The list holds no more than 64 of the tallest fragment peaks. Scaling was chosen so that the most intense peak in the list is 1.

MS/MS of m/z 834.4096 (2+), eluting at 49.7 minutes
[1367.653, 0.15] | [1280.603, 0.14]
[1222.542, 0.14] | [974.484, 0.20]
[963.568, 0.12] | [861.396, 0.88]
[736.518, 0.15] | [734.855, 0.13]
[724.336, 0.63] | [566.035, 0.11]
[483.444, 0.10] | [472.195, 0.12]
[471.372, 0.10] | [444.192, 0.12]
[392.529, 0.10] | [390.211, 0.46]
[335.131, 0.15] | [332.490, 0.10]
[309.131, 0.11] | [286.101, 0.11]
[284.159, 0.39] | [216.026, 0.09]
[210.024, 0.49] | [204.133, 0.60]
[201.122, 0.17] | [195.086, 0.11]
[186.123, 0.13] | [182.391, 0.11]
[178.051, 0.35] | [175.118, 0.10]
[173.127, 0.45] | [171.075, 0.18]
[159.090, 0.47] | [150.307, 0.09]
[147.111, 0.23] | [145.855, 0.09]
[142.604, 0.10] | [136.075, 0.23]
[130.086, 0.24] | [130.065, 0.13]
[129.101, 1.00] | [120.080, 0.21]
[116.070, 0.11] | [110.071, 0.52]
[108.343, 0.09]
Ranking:
1) LSTSGTFIHGNYWGK - confident, 99%
PTMs: none
Calculated monoisotopic mass: 1666.8104 Da
Precursor error: -3.4 ppm
Matched intensity: 66%
Precursor neutral mass: 1666.805 Da
Order not fixed by the main ion series: L1-S2, T3-F7, G10-Y12
Matched peaks: 110.071: imm(H); 120.080: imm(F); 129.101: y1-H2O; 130.086: y1-NH3; 136.075: imm(Y); 147.111: y1; 159.090: imm(W); 173.127: a2; 186.123: y2-H2O; 195.086: int(HG); 201.122: b2; 204.133: y2; 284.159: b3-H2O; 309.131: int(HGN); 335.131: int(GNY); 390.211: y3; 724.336: y6; 861.396: y7; 974.484: y8

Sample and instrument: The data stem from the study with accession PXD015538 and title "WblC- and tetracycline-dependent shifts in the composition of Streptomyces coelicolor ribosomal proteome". The sample comes from Streptomyces coelicolor A3(2). Recorded for this sample: strain: A3(2); material: 70S ribosome fraction; genotype: wild type; treatment: untreated. The peptides result from digestion with trypsin. Instrument and fragmentation method: Q Exactive, HCD.